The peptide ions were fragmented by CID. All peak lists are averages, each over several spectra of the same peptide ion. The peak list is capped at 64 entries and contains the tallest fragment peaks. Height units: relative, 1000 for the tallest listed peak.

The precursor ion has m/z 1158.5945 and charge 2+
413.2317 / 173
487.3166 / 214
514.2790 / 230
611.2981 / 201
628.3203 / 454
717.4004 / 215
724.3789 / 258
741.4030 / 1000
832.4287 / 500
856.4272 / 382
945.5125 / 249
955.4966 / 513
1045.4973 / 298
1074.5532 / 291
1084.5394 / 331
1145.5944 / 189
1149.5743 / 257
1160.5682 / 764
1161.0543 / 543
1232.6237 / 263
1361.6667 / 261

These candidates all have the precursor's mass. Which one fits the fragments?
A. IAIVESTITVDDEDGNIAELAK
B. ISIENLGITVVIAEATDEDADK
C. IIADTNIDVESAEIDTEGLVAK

Answer: C (IIADTNIDVESAEIDTEGLVAK). Compare the matched b and y ions: 0 for A, 0 for B and 16 for C.

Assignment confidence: 99%
Peak labels: y5 at 487.32 | y7 +TE at 717.40 | y8 +D at 832.43 | y9 +I at 945.51 | y10 +E at 1074.55 | y11 +A at 1145.59 | y12 +S at 1232.62 | y13 +E at 1361.67 | y20++ at 1045.50 | b4 at 413.23 | b5 +T at 514.28 | b6 +N at 628.32 | b7 +I at 741.40 | b8 +D at 856.43 | b9 +V at 955.50 | b10 +E at 1084.54 | b6-NH3 at 611.30 | b7-NH3 at 724.38 | parent-H2O++ at 1149.57